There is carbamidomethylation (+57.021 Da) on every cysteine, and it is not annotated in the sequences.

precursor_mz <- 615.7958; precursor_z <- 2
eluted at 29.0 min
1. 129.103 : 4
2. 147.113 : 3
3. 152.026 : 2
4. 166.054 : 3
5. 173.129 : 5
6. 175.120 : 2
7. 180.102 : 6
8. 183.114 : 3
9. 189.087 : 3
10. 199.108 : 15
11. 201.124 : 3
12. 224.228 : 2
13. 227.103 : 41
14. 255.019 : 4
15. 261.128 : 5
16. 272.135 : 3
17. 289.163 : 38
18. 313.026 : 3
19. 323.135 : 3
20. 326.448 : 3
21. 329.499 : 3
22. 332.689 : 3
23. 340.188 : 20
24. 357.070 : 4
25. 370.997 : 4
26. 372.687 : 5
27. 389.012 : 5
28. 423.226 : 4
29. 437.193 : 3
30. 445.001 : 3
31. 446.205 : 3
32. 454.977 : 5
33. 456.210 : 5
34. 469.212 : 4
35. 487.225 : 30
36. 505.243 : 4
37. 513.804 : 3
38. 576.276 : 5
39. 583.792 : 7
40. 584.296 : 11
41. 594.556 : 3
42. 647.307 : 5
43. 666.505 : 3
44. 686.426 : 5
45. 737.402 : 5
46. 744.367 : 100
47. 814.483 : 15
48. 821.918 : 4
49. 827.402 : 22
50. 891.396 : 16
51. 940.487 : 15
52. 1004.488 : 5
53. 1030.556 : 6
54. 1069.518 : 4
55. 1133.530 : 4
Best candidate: PEIM[Oxidation]PAATDNR
Estimated confidence: confident, 99%
Protein match: Aminoacylase-1 (ACY1, Q03154)
Residues: 340-350
Species: Homo sapiens
Measured neutral mass: 1229.577 Da
Order not shown by the fragments: none
Matched peaks:
175.12 y1
199.11 a2
227.10 b2
261.13 int IM[Oxidation]
272.14 y2-NH3
289.16 y2
340.19 b3
372.69 y7 2+
423.23 b4-CH4SO
446.21 y8 2+
456.21 int PAATD
469.21 b4-H2O
487.23 b4
505.24 y4
576.28 y5
583.79 parent-CH4SO 2+
647.31 y6
744.37 y7
827.40 b8
891.40 y8
940.49 y9-CH4SO
1004.49 y9
1133.53 y10

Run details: organism=Homo sapiens. Fragmentation method: HCD.